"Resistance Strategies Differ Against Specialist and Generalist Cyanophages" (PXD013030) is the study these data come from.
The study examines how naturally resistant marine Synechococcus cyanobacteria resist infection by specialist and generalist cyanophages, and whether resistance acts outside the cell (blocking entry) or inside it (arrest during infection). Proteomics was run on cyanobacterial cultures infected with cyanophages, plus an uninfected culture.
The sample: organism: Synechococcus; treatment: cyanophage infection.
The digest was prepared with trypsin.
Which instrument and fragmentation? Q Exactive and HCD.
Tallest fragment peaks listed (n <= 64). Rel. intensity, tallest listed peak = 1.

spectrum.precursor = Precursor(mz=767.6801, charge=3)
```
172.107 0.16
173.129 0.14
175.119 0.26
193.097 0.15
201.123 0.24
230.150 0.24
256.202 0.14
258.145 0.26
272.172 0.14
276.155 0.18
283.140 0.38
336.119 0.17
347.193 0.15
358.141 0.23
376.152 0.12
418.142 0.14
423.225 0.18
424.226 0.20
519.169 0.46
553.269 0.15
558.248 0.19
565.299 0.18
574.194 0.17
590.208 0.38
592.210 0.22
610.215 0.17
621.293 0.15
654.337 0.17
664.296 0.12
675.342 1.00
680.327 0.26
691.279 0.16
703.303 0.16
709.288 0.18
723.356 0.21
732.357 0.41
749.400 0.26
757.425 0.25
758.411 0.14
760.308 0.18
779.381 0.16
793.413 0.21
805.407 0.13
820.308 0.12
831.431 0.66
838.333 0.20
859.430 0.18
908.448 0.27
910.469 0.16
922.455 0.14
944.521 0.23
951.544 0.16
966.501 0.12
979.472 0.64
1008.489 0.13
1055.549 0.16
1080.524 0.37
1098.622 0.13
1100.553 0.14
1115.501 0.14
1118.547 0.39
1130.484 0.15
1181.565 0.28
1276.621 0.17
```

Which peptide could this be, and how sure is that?
EVM(ox)SM(ox)VEPGQTTGELDAFAEK 99%

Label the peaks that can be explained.
201.123: a2, 258.145: y2-H2O, 276.155: y2, 283.140: internal PGQ, 347.193: y3, 358.141: b3-H2O, 376.152: b3, 565.299: y5, 592.210: b5-H2O, 610.215: b5, 680.327: y6, 691.279: b6-H2O, 709.288: b6, 723.356: y14-H2O^2, 732.357: y14^2, 793.413: y7, 820.308: b7-H2O, 838.333: b7, 922.455: y8, 979.472: y9, 1080.524: y10, 1181.565: y11

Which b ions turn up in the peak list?
b3, b5, b6 and b7.

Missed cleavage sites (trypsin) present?
Zero.

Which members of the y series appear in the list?
y2, y3, y5, y6, y7, y8, y9, y10, y11 and y14.